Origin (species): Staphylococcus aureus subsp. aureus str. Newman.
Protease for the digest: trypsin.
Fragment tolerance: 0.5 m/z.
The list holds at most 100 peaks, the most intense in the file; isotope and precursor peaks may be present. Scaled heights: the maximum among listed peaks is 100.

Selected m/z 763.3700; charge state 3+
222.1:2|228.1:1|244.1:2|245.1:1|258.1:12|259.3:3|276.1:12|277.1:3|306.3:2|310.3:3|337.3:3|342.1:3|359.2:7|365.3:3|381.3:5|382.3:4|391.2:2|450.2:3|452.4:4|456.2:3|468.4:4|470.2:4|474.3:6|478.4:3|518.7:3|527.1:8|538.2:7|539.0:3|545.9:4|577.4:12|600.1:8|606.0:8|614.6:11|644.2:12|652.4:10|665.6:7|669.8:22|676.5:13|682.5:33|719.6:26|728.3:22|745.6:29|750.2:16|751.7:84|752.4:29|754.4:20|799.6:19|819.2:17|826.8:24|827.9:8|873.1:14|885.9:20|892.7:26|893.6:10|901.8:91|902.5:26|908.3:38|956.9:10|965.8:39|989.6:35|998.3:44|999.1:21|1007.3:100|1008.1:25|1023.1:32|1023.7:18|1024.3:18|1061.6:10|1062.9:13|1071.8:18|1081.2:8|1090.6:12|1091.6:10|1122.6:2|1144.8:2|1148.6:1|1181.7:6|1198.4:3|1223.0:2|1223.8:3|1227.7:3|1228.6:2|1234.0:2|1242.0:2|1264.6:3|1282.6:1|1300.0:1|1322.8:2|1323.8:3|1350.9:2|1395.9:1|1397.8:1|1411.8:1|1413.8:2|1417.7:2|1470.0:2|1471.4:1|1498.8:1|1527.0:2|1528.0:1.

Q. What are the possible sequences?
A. NEDKGFVTGLHTSHLNFDEK
P(correct): 99%

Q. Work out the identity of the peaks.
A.
y2 +EK: 276.1
y3 +D: 391.2
y4 +F: 538.2
y5 +N: 652.4
y7 +HL: 902.5
y8 +S: 989.6
y9 +T: 1090.6
y9 2+: 545.9
y10 +H: 1227.7
y10 2+: 614.6
y13 2+ +TGL: 750.2
y14 2+ +V: 799.6
y15 2+ +F: 873.1
y16 2+ +G: 901.8
y17 2+ +K: 965.8
y17 3+: 644.2
y18 2+ +D: 1023.1
y18 3+: 682.5
b2 +NE: 244.1
b3 +D: 359.2
b10: 1061.6
b11 +H: 1198.4
b11 2+: 600.1
b15 2+: 819.2
b18 2+ +NFD: 1007.3
b19 2+ +E: 1071.8
y2-H2O: 258.1
y16-H2O 2+: 892.7
b3-NH3: 342.1
b4-NH3: 470.2
b5-NH3: 527.1
b11-NH3: 1181.7
b18-H2O 2+: 998.3
y9 M+1: 1091.6
y10 M+1: 1228.6